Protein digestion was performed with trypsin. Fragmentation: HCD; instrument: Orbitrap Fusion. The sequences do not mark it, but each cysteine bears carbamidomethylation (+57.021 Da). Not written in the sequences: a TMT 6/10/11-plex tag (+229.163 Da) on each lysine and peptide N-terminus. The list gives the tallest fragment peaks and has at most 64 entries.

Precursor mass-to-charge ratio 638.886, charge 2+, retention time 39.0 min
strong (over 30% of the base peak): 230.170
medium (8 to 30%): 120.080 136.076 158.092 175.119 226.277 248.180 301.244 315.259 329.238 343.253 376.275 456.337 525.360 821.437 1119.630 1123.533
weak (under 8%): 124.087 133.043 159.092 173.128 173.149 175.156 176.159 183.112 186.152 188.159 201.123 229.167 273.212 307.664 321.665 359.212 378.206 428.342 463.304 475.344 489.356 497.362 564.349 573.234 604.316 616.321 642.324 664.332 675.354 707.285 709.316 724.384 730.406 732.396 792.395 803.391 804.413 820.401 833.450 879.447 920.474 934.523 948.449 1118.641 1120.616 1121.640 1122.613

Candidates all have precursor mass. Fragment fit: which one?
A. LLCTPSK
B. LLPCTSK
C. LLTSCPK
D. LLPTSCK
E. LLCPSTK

Candidate B. A count of matched b and y ions gives 6 for A, 8 for B, 5 for C, 6 for D and 6 for E.

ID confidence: very high, 99%
Interpreted peaks: {"133.043": "C(cam) immonium", "230.170": "cleaved tag", "315.259": "a1", "343.253": "b1", "376.275": "y1", "428.342": "a2", "456.337": "b2", "463.304": "y2", "564.349": "y3", "724.384": "y4", "804.413": "y5-NH3", "821.437": "y5", "934.523": "y6"}